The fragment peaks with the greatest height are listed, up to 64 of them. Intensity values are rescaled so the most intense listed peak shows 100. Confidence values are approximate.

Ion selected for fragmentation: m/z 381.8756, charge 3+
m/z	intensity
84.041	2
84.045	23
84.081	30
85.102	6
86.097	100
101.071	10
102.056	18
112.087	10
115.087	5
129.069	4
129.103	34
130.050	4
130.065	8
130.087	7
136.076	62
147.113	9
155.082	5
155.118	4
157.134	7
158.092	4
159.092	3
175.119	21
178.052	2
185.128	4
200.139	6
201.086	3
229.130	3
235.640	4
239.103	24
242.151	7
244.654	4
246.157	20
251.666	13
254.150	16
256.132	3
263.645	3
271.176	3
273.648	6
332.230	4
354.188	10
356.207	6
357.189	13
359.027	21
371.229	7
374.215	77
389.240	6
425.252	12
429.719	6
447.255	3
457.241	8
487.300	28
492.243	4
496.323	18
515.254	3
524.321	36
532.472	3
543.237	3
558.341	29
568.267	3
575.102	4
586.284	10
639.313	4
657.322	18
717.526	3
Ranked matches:
#1 AKADAEALQAR [secure, 99%]
Modifications: none | Theoretical neutral mass: 1142.6044 Da | Precursor error: +0.5 ppm | Explained intensity: 58% | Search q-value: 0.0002 | Source protein: Protein involved in gliding motility SprD (SAMN05444388_108159, A0A1M5RII7) | Protein's organism: Flavobacterium johnsoniae
What each peak is: immonium E-H2O = 84.045, immonium K-NH3 = 84.081, immonium L/I = 86.097, immonium Q = 101.071, immonium E = 102.056, immonium R-NH3 = 112.087, int AL-CO = 157.134, y1-NH3+ = 158.092, y1+ = 175.119, int AL = 185.128, b2+ = 200.139, int AE = 201.086, y2-NH3+ = 229.130, y4-NH3++ = 235.640, int LQ = 242.151, y2+ = 246.157, b3-NH3+ = 254.150, b3+ = 271.176, y3-H2O+ = 356.207, y3-NH3+ = 357.189, y3+ = 374.215, b5+ = 457.241, y4+ = 487.300, y5+ = 558.341, b6-H2O+ = 568.267, b6+ = 586.284, b7-H2O+ = 639.313, b7+ = 657.322

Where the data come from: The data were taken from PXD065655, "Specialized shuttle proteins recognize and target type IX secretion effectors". Biological source: Flavobacterium johnsoniae. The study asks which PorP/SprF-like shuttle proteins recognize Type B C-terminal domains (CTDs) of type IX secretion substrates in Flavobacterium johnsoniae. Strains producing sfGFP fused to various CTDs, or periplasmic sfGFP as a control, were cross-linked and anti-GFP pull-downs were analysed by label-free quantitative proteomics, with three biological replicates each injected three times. Recorded for this sample: strain: CJ1827 (streptomycin-resistant derivative of ATCC 17061); material: cell lysate; medium: Casitone Yeast Extract (CYE); extract: anti-GFP co-immunoprecipitation after DSSO cross-linking. The proteins were cleaved with trypsin. The data come from Q Exactive Plus. Note that fragments of known charge are reported as if singly charged.